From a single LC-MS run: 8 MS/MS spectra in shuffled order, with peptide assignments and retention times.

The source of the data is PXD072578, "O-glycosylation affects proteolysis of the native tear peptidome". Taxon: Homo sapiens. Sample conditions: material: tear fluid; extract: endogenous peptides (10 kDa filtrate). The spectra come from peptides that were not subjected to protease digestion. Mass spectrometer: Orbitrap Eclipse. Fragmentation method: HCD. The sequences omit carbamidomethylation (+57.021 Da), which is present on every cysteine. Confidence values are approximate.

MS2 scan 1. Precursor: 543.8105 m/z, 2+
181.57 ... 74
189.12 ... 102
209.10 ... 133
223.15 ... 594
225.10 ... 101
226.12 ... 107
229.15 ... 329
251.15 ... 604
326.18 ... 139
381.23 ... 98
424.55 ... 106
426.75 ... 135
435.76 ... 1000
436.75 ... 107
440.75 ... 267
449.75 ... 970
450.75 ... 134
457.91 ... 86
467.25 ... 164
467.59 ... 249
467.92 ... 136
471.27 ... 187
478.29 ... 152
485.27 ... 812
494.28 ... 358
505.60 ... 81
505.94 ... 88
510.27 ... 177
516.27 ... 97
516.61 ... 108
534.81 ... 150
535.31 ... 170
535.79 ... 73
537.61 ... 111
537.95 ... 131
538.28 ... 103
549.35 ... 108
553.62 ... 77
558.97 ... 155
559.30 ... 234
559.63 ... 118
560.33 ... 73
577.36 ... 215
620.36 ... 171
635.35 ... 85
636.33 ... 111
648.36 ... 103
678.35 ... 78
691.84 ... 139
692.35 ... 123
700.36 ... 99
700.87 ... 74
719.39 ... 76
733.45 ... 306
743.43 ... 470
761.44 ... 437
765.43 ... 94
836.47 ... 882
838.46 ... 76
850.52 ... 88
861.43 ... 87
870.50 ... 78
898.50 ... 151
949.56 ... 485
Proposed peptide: HLARVPSHAV
Match probability: 99%
Other possibilities: n/a
Marked peaks: 449.75 -> b8++, 836.47 -> y8+, 485.27 -> b9++, 251.15 -> b2+, 223.15 -> a2+, 949.56 -> y9+, 743.43 -> b7-H2O+, 761.44 -> b7+, 733.45 -> a7+, 440.75 -> b8-H2O++, 577.36 -> b5+, 510.27 -> y5+, 535.31 -> precursor-NH3++, 478.29 -> b4+, 898.50 -> b8+, 534.81 -> precursor-H2O++, 326.18 -> y3+, 189.12 -> y2+, 381.23 -> b7++, 765.43 -> y7+, 560.33 -> b5-NH3+
RT: 21.1 min

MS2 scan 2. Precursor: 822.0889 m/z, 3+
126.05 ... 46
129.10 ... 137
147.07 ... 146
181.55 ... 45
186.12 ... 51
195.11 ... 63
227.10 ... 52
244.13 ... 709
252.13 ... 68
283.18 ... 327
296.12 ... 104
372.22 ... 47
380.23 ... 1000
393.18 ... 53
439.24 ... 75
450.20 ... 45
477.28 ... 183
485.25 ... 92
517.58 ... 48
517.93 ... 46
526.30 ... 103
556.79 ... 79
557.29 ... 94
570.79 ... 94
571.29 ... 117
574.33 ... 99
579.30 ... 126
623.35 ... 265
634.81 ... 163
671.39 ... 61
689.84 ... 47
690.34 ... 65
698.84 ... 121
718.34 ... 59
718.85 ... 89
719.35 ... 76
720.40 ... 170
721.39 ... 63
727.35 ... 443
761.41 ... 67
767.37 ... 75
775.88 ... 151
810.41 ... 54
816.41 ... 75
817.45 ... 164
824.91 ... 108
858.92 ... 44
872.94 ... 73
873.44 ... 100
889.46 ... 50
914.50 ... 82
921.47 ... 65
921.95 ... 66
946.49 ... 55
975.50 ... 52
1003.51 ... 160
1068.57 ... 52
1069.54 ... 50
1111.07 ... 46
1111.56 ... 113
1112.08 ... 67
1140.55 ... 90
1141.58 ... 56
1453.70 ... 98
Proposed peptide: RPQGPPQQGGHQQGPPPPPPGKPQ
Match probability: 99%
Other possibilities: n/a
Marked peaks: 380.23 -> int. PPGK, 244.13 -> y2+, 727.35 -> b14++, 283.18 -> int. PGK, 623.35 -> y6+, 477.28 -> int. PPPGK, 720.40 -> y7+, 817.45 -> y8+, 634.81 -> b12++, 1003.51 -> b10+, 775.88 -> b15++, 147.07 -> y1+, 698.84 -> b13++, 571.29 -> b11++ iso1, 526.30 -> y5+, 873.44 -> b17++ iso1, 574.33 -> int. PPPPGK, 1453.70 -> b14+, 570.79 -> b11++, 1140.55 -> b11+, 718.85 -> b14-NH3++, 914.50 -> y9+, 439.24 -> b4+, 816.41 -> precursor-NH3+++, 767.37 -> b15-NH3++, 872.94 -> b17++, 252.13 -> int. GPP, 761.41 -> b7+, 690.34 -> b13-NH3++, 921.47 -> b18++, 195.11 -> int. PP, 718.34 -> b14-H2O++, 946.49 -> b9+, 1068.57 -> y11+, 227.10 -> y2-NH3+, 186.12 -> int. GK, 889.46 -> b8+, 689.84 -> b13-H2O++, 372.22 -> y3+, 1111.07 -> b22++
RT: 24.0 min

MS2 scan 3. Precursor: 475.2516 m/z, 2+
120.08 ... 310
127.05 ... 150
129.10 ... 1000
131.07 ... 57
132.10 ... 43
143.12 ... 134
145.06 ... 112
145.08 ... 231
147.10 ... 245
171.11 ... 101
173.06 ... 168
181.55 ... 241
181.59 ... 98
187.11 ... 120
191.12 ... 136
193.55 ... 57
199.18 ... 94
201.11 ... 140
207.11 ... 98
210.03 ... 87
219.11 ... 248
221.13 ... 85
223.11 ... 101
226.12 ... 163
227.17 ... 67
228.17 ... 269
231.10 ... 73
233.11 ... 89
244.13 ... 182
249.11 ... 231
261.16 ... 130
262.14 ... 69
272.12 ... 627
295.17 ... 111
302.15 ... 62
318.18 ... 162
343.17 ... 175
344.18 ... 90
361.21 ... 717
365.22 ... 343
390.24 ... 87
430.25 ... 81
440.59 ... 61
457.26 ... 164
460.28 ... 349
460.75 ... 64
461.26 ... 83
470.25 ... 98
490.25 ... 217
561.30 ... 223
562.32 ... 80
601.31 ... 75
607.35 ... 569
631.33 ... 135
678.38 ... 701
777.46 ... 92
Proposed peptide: GDVAFVKDV
Match probability: 99%
Other possibilities: n/a
Marked peaks: 361.21 -> y3+, 678.38 -> y6+, 272.12 -> b3+, 607.35 -> y5+, 460.28 -> y4+, 120.08 -> imm F, 244.13 -> a3+, 173.06 -> b2+, 318.18 -> int. VAF, 145.06 -> a2+, 295.17 -> y5-H2O++, 777.46 -> y7+, 344.18 -> y3-NH3+, 233.11 -> y2+
RT: 44.3 min

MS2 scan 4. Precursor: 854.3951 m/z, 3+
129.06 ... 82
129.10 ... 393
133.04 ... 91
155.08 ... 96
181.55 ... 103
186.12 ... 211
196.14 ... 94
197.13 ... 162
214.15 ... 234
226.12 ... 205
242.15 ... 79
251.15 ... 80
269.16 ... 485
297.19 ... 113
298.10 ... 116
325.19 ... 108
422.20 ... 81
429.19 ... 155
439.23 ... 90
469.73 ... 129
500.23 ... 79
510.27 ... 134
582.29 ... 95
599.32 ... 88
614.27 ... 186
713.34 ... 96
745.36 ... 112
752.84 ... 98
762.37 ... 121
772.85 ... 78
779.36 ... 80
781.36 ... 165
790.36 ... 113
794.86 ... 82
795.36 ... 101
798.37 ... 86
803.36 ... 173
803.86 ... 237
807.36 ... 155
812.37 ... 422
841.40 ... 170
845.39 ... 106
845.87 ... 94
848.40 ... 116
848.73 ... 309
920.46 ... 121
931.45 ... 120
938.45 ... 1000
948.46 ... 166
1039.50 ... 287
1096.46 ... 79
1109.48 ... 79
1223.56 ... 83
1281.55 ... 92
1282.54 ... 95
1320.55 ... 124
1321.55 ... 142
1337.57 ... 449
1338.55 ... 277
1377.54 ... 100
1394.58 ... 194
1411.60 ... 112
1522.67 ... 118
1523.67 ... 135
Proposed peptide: QINSRYWCNDGKTPGAVNACHL
Match probability: 99%
Other possibilities: n/a
Marked peaks: 938.45 -> y9+, 269.16 -> y2+, 1337.57 -> b10+, 812.37 -> b13++, 848.73 -> precursor-NH3+++, 1039.50 -> y10+, 803.86 -> b13-NH3++, 214.15 -> a2+, 186.12 -> int. GK, 226.12 -> int. PGA, 1394.58 -> b11+, 614.27 -> y5+, 803.36 -> b13-H2O++, 841.40 -> y8+, 948.46 -> b7+, 807.36 -> y15++, 429.19 -> y3+, 1321.55 -> b10-NH3+ iso1, 1523.67 -> b12+ iso1, 510.27 -> int. PGAVNA, 469.73 -> y9++, 1320.55 -> b10-NH3+, 931.45 -> b7-NH3+, 1522.67 -> b12+, 298.10 -> int. CH, 848.40 -> precursor-H2O+++, 745.36 -> b6-NH3+, 325.19 -> int. PGAV, 752.84 -> b12-H2O++, 155.08 -> int. PG, 713.34 -> y6+, 133.04 -> imm C(cam), 439.23 -> int. PGAVN, 599.32 -> b5+, 129.06 -> int. GA, 251.15 -> y2-H2O+, 242.15 -> b2+, 500.23 -> y4+
RT: 43.3 min

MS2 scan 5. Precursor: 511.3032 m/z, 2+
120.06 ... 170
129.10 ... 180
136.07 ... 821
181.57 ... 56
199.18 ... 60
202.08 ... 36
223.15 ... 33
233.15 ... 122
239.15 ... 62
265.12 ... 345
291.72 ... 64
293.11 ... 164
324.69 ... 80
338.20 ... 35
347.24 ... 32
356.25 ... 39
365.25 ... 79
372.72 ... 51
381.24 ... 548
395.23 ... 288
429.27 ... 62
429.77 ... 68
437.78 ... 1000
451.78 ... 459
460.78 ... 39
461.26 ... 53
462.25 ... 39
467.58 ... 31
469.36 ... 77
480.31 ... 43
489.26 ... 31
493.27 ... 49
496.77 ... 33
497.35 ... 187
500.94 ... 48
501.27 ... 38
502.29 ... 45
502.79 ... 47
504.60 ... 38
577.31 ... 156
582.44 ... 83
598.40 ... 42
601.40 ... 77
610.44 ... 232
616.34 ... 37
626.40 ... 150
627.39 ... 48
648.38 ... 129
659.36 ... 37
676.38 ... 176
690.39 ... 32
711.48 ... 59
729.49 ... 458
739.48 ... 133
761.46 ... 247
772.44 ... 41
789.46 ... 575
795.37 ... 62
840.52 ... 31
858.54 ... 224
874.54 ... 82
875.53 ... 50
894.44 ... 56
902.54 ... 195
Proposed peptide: YEKRVLIT
Match probability: 99%
Other possibilities: n/a
Marked peaks: 136.07 -> imm Y, 789.46 -> b6+, 451.78 -> b7++, 729.49 -> y6+, 265.12 -> a2+, 395.23 -> b6++, 761.46 -> a6+, 858.54 -> y7+, 902.54 -> b7+, 497.35 -> int. KRVL, 676.38 -> b5+, 120.06 -> y1+, 293.11 -> b2+, 577.31 -> b4+, 648.38 -> a5+, 233.15 -> y2+, 874.54 -> a7+, 365.25 -> y6++, 601.40 -> y5+, 429.77 -> y7++, 711.48 -> y6-H2O+, 502.79 -> precursor-NH3++, 772.44 -> b6-NH3+, 659.36 -> b5-NH3+, 840.52 -> y7-H2O+
RT: 26.2 min

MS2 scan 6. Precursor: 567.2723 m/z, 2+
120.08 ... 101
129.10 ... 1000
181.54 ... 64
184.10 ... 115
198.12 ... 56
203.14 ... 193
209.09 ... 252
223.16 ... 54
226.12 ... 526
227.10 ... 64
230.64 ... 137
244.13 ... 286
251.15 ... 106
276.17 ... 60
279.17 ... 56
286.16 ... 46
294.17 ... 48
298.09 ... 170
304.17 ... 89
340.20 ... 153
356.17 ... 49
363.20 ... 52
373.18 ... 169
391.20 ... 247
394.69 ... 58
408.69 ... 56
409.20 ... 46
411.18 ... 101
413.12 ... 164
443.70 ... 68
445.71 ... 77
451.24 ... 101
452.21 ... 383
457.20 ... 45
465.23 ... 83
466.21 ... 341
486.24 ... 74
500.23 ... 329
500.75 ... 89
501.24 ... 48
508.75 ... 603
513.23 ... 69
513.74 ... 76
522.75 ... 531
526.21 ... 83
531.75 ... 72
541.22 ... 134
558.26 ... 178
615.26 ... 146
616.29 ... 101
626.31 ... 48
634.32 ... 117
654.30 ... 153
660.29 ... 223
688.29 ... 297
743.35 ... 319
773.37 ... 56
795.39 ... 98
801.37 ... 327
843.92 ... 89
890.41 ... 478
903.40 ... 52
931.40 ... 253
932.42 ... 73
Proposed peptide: DKFKDCHLA
Match probability: 99%
Other possibilities: n/a
Marked peaks: 522.75 -> b8++, 226.12 -> b2-H2O+, 890.41 -> y7+, 466.21 -> b7++, 500.23 -> y4+, 743.35 -> y6+, 244.13 -> b2+, 931.40 -> b7+, 391.20 -> b3+, 203.14 -> y2+, 558.26 -> precursor-H2O++, 298.09 -> int. CH, 373.18 -> b3-H2O+, 413.12 -> int. DCH, 340.20 -> y3+, 615.26 -> y5+, 541.22 -> int. KDCH, 634.32 -> b5+, 251.15 -> int. HL, 411.18 -> int. CHL, 120.08 -> imm F, 500.75 -> y8-H2O++, 445.71 -> y7++, 513.74 -> b8-H2O++, 227.10 -> b2-NH3+, 276.17 -> int. KF, 223.16 -> int. HL-CO, 363.20 -> a3+, 501.24 -> y8-NH3++, 457.20 -> b7-H2O++
RT: 21.7 min

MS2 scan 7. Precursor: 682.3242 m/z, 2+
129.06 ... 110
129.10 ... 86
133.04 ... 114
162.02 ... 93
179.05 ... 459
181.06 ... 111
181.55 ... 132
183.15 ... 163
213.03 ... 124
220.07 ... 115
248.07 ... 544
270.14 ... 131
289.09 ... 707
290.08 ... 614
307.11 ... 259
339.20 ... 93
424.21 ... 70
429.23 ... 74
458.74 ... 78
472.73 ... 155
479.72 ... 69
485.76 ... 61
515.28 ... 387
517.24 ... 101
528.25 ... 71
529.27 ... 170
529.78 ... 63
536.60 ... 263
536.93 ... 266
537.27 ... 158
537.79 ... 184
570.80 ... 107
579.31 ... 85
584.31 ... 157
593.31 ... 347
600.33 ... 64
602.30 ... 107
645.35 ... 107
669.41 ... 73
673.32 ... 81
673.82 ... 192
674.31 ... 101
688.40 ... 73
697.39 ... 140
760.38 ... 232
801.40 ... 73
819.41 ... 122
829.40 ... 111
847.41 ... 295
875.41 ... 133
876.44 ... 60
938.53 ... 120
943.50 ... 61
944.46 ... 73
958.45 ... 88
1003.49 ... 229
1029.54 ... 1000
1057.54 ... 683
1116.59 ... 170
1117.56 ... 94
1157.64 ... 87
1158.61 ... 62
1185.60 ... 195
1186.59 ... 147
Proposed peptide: SCIKRDSPIQC
Match probability: 99%
Other possibilities: n/a
Marked peaks: 1029.54 -> a9+, 289.09 -> y2-H2O+, 1057.54 -> b9+, 290.08 -> y2-NH3+, 248.07 -> b2+, 179.05 -> y1+, 593.31 -> b10++, 847.41 -> b7+, 307.11 -> y2+, 760.38 -> b6+, 1003.49 -> y8+, 1185.60 -> b10+, 673.82 -> precursor-NH3++, 1116.59 -> y9+, 529.27 -> b9++, 584.31 -> b10-H2O++, 472.73 -> b8++, 875.41 -> y7+, 819.41 -> a7+, 220.07 -> a2+, 133.04 -> imm C(cam), 829.40 -> b7-H2O+, 645.35 -> b5+, 517.24 -> y4+, 339.20 -> int. PIQ, 673.32 -> precursor-H2O++, 944.46 -> b8+, 424.21 -> b7++
RT: 24.9 min

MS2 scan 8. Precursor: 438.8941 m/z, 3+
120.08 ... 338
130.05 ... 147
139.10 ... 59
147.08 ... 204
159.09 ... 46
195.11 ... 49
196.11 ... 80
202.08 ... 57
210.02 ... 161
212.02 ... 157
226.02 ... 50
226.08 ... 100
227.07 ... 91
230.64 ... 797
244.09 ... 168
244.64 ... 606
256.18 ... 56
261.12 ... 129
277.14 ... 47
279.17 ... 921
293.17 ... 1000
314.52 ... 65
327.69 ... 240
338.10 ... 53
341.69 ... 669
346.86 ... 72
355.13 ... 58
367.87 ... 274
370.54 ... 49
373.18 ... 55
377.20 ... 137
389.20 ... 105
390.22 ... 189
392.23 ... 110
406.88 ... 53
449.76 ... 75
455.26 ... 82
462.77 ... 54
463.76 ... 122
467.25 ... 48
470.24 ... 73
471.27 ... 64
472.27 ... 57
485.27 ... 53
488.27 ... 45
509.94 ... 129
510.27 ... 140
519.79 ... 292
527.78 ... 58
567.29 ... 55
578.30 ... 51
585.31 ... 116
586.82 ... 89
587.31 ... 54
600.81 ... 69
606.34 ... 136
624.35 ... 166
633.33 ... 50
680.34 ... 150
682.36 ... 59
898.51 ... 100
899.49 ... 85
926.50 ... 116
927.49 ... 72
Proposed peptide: RHPPPPPFQNQ
Match probability: 99%
Other possibilities: n/a
Marked peaks: 293.17 -> b5++, 341.69 -> b6++, 244.64 -> b4++, 120.08 -> imm F, 147.08 -> y1+, 390.22 -> b7++, 244.09 -> y2-NH3+, 130.05 -> y1-NH3+, 261.12 -> y2+, 463.76 -> b8++, 926.50 -> b8+, 898.51 -> a8+, 196.11 -> b3++, 470.24 -> int. PPFQ, 527.78 -> b9++, 567.29 -> int. PPPFQ, 195.11 -> int. PP, 277.14 -> b2-NH3+
RT: 25.4 min